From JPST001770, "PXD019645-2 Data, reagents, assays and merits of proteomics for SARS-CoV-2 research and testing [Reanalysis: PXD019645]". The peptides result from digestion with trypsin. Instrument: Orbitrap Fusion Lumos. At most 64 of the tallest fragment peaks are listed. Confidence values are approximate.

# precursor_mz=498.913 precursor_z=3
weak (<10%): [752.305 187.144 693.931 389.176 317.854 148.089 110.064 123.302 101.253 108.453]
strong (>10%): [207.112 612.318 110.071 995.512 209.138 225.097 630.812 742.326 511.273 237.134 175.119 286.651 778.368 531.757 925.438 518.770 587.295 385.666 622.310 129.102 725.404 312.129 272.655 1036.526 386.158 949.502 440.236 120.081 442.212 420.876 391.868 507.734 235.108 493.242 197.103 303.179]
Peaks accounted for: y1 (175.119) | y2 (303.179) | y3 (440.236) | y4 (511.273) | y5 (612.318) | y6 (725.404) | y8 (949.502) | y9 (1036.526) | y9^2+ (518.770) | y10^2+ (587.295) | y10^3+ (391.868) | y11^2+ (630.812) | y11^3+ (420.876) | b2 (235.108) | b7^2+ (385.666) | b8^2+ (442.212) | b7-H2O (752.305) | a2 (207.112) | precursor-NH3^3+ (493.242) | internal SH-CO (197.103) | internal SH (225.097) | internal SHS (312.129) | immonium H (110.071) | immonium F (120.081)
ID: SFSHSSHLTAHQR [confident]
Share of listed intensity explained: 63%
Stretches of unproven order: S1-F2, S6-H7